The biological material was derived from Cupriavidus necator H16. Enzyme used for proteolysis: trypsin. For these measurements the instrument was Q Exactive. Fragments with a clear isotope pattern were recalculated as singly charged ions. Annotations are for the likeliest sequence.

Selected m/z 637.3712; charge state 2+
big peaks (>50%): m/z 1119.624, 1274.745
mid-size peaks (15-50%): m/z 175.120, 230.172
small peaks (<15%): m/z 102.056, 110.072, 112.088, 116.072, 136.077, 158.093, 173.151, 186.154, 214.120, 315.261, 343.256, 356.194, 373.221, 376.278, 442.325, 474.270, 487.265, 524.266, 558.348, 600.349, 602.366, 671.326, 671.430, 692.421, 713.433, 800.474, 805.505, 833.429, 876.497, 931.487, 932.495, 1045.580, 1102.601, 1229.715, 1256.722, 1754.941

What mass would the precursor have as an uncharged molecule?
1272.728 Da, the result of (m/z minus 1.00728) times 2.

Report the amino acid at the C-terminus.
R, that is, arginine.

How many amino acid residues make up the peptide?
Residues: 9.

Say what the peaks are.
230.172,intact tag
175.120,y1
343.256,b1
800.474,b5
315.261,a1
558.348,b3
671.430,b4
158.093,y1-NH3
474.270,y4
112.088,R-NH3 immonium
102.056,E immonium
931.487,y8

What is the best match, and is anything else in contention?
[TMT6plex]-LTNLEVAER
Match probability: 99%

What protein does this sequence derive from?
Lrp/AsnC family transcriptional regulator (H16_A3530, Q0K5Y2), residues 23 to 31.